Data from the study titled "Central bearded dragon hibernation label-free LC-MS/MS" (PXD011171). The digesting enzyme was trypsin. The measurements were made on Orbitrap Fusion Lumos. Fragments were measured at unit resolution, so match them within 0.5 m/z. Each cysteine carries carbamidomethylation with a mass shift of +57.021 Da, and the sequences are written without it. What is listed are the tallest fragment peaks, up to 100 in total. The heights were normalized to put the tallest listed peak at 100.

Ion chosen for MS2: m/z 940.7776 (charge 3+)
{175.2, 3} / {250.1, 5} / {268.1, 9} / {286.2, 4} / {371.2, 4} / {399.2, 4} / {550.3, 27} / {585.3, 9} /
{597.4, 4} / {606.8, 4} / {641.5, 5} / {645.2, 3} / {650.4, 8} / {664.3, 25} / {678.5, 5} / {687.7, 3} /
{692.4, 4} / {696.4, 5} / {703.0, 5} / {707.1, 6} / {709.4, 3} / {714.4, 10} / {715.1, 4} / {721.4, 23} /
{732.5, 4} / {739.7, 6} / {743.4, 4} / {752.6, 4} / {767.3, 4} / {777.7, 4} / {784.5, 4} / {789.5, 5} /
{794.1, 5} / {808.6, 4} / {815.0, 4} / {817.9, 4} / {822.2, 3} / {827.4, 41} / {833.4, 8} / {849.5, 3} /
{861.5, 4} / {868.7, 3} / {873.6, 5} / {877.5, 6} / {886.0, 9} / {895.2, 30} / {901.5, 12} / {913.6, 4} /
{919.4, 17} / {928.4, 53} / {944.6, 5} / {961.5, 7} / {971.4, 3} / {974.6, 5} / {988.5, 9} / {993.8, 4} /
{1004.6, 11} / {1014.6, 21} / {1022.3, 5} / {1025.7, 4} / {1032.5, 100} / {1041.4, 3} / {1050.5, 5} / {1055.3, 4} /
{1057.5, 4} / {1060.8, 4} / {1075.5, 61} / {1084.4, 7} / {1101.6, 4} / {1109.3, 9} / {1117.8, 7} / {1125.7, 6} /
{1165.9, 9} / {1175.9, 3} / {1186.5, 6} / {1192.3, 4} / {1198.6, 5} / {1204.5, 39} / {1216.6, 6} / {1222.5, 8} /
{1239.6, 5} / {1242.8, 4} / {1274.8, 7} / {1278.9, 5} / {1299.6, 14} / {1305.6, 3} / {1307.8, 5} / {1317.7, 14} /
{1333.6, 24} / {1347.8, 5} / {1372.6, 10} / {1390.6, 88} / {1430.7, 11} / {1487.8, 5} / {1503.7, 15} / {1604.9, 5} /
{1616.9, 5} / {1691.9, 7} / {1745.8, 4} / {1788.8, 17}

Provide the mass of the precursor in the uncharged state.
It is 2819.311 Da, since (m/z − 1.00728) × 3 gives that value.

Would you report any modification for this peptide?
No, none.

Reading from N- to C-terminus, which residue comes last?
Residue: arginine (R).

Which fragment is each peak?
y1: 175.2
b5++: 268.1
y4: 550.3
b13-H2O++: 650.4
y5: 664.3
b7: 721.4
y6: 827.4
b17++: 873.6
y15-H2O++: 886.0
y15++: 895.2
b9-H2O: 901.5
b9: 919.4
y7: 928.4
b19-H2O++: 988.5
a10: 1004.6
b10-H2O: 1014.6
b10: 1032.5
y18++: 1050.5
y8-H2O: 1057.5
y8: 1075.5
a11: 1101.6
y9-H2O: 1186.5
b12-H2O: 1198.6
y9: 1204.5
b12: 1216.6
b13-H2O: 1299.6
b13: 1317.7
y10: 1333.6
y11-H2O: 1372.6
y11: 1390.6
b14: 1430.7
b15: 1487.8
y12: 1503.7
y13: 1604.9
b16: 1616.9
y14: 1691.9
b17: 1745.8
y15: 1788.8

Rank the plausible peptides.
AKYDGGEPTIPSTIGEEFTYNPFMR
Confidence: high

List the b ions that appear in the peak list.
b5, b7, b9, b10, b12, b13, b14, b15, b16 and b17.

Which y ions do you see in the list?
y1, y4, y5, y6, y7, y8, y9, y10, y11, y12, y13, y14, y15 and y18.